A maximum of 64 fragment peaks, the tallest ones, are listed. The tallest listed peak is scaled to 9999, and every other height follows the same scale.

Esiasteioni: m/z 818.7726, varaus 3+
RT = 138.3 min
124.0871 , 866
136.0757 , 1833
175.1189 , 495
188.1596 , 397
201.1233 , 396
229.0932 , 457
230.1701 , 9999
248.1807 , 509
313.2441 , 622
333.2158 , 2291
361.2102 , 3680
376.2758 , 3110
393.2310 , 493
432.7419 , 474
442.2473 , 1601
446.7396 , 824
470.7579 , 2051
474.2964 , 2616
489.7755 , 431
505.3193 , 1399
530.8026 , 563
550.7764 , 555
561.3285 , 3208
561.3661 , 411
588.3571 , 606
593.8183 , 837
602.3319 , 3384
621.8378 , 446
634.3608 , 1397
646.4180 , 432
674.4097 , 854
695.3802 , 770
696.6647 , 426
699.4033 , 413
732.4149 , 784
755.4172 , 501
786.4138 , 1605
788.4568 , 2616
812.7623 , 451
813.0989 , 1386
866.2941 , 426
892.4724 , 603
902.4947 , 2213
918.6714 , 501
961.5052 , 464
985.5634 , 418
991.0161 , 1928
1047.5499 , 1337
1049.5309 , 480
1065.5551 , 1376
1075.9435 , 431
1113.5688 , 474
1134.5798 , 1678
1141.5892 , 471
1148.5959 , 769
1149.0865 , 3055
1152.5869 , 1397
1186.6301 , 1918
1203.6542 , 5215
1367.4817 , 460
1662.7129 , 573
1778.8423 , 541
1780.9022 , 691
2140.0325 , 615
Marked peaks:
376.2758 y1 +K(+229.16)
505.3193 y2 +E
634.3608 y3 +E
489.7755 y6(2+) +STR
1203.6542 y8 +PQ
602.3319 y8(2+)
695.3802 y10(2+) +SV
1780.9022 y13 +NNY
991.0161 y15(2+) +SL
1047.5499 y16(2+) +L
361.2102 b1 +(+229.16)-M
474.2964 b2 +L
561.3285 b3 +S
674.4097 b4 +L
788.4568 b5 +N
902.4947 b6 +N
1065.5551 b7 +Y
1152.5869 b8 +S
961.5052 y6-17
1186.6301 y8-17
593.8183 y8-17(2+)
1134.5798 b8-18
333.2158 a1
646.4180 a4
812.7623 p-18(3+)
813.0989 p-17(3+)
201.1233 int(LS)
229.0932 int(NN)
136.0757 immonium Y
230.1701 intact tag
Assignment: (+229.16)-MLSLNNYSVPQSTREEK(+229.16), 99%
Mods: a TMT 6/10/11-plex tag on the N-terminus and a TMT 6/10/11-plex tag on K17 | Molecular formula: C100[13C]8H178N26[15N]2O34S | Intensity explained: 71% | Bond coverage: 13 of 16 | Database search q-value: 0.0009 | Protein match: Protein mono-ADP-ribosyltransferase PARP9 (PARP9, Q8IXQ6) | Position in protein: 489-505 | Neutral mass: 2453.296 Da | Residues the ladder does not order: P10-Q11, S12-R14

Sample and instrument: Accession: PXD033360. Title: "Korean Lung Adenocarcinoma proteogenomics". Sample: Homo sapiens. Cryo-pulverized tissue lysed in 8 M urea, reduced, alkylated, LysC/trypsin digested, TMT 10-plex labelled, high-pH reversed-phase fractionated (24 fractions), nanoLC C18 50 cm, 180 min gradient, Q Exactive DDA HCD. Peptides were generated by digestion with trypsin. Spectra were recorded on Q Exactive using HCD fragmentation.